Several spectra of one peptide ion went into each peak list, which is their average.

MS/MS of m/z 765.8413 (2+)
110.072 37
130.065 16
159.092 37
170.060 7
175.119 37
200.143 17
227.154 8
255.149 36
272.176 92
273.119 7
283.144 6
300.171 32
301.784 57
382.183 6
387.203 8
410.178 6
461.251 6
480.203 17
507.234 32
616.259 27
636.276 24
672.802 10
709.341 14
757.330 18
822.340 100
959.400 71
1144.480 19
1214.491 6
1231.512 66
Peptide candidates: {"WLSGQHGEEGGSMR": 0.99}
PTMs: none
Taxon: Escherichia coli
Residues whose order the peaks leave open: G4-Q5, G7-E8, G10-M13
Annotation:
immonium H 110.072
immonium W 159.092
y1 175.119
a2 272.176
SGQ internal 273.119
b2 300.171
b3 387.203
SGQH internal 410.178
y9^2 480.203
y5 507.234
y12^2 616.259
y6 636.276
y13^2 672.802
b6 709.341
parent-NH3^2 757.330
y8 822.340
y9 959.400
y11 1144.480
y12-NH3 1214.491
y12 1231.512

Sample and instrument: Material from Escherichia coli was analysed. Note that fragmentation was by HCD.